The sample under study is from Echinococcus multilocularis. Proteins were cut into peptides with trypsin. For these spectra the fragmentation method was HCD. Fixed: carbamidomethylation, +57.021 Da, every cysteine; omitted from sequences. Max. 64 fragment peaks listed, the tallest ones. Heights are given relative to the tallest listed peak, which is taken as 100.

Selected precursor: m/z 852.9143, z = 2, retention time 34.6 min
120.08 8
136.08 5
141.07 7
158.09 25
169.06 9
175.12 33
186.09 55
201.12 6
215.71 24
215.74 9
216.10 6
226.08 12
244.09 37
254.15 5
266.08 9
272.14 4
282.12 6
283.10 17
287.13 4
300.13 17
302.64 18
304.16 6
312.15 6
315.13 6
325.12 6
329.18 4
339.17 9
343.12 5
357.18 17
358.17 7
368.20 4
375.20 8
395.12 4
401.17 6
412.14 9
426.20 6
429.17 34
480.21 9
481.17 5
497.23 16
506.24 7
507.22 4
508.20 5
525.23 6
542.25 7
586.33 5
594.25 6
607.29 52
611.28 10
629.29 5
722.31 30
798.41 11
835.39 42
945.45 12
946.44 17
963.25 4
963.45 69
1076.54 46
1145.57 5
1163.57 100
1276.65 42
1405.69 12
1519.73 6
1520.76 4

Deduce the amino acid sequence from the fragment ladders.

Precursor m/z 852.9143, charge 2+, neutral mass 1703.814 Da.

y ladder as read from the C-terminus, with water plus a proton (19.018) as the base:
y1 175.12: +156.10 = R
y2 304.16: +129.04 = E
y3 375.20: +71.04 = A
y4 506.24: +131.04 = M
y5 607.29: +101.05 = T
y6 722.31: +115.02 = D
y7 835.39: +113.08 = L/I
y8 963.45: +128.06 = Q
y9 1076.54: +113.09 = L/I
y10 1163.57: +87.03 = S
y11 1276.65: +113.08 = L/I
y12 1405.69: +129.04 = E
y13 1519.73: +114.04 = N
Subtracting the last y ion from MH+: 185.09 = a mass that would fit A + N, or G + Q

Stepping through the b ions from the N-terminus, beginning from a proton (1.007):
b2 186.09: +185.08 = a mass that would fit A + N, or G + Q
b3 300.13: +114.04 = N
b4 429.17: +129.04 = E
b5 542.25: +113.08 = L/I
b6 629.29: +87.04 = S

Partial sequence: <185.08>NELSLQLDTMAER. Each L may be isoleucine.

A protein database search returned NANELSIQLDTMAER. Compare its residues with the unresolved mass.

NA weighs 185.080, for the gap of 185.08.
Calculated mass 1703.815 Da; observed 1703.814 Da.

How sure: 99%
Fragment annotation: a2+ = 158.09; b2-NH3+ = 169.06; y1+ = 175.12; b2+ = 186.09; int LS = 201.12; int NE-CO = 216.10; int NE-H2O = 226.08; int NE = 244.09; a3+ = 272.14; b3-H2O+ = 282.12; b3-NH3+ = 283.10; y2-NH3+ = 287.13; b3+ = 300.13; y2+ = 304.16; int ANE = 315.13; int SIQ = 329.18; int NEL-H2O = 339.17; int NEL = 357.18; y3-NH3+ = 358.17; y3+ = 375.20; a4+ = 401.17; b4-NH3+ = 412.14; b4+ = 429.17; y4+ = 506.24; b5-NH3+ = 525.23; b5+ = 542.25; y5+ = 607.29; b6-H2O+ = 611.28; b6+ = 629.29; y6+ = 722.31; y7+ = 835.39; y8-H2O+ = 945.45; y8-NH3+ = 946.44; y8+ = 963.45; y9+ = 1076.54; y10-H2O+ = 1145.57; y10+ = 1163.57; y11+ = 1276.65; y12+ = 1405.69; y13+ = 1519.73